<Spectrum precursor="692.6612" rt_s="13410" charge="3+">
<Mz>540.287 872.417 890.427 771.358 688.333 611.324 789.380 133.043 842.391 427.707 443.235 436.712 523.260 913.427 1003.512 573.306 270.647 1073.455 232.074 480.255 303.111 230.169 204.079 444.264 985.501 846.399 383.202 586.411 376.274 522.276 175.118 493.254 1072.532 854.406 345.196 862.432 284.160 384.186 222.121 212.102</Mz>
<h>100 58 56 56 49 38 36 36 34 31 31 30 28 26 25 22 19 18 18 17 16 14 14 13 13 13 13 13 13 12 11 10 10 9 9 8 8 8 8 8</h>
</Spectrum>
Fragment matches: C(cam) immonium at 133.04 | y1 at 175.12 | C[+57.0215]A-28 internal at 204.08 | PGG internal at 212.10 | y5^2 at 222.12 | tag ion at 230.17 | C[+57.0215]A internal at 232.07 | y6^2 at 270.65 | C[+57.0215]AA internal at 303.11 | b1 at 345.20 | y5 at 443.24 | b2 at 444.26 | y6-17 at 523.26 | y6 at 540.29 | b3 at 573.31 | y7 at 611.32 | b4 at 688.33 | y8 at 771.36 | b5 at 789.38 | y9 at 842.39 | a6 at 862.43 | b6-18 at 872.42 | b6 at 890.43 | y10 at 913.43 | b7-18 at 985.50 | b7 at 1003.51 | y11 at 1073.46
Proposed peptides:
  [+229.1629]-DVEDTTLC[+57.0215]AAC[+57.0215]APPGGGR (99%)
PTMs: a TMT 6/10/11-plex tag on the N-terminus, carbamidomethylation on C8 and carbamidomethylation on C11 | Monoisotopic mass: 2074.9615 Da | Explained intensity: 80% | Bond coverage: 14 of 17 | Residues whose order the peaks leave open: P14-G17

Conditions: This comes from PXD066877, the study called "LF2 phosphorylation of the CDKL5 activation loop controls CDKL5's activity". organism=Chlamydomonas reinhardtii. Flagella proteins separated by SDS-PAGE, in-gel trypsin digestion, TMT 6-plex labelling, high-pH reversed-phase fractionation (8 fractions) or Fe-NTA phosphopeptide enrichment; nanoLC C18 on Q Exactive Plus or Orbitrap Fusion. Experimental condition: method: TMT 6-plex, Q Exactive Plus. Cleavage enzyme: trypsin. Fragmentation method: HCD.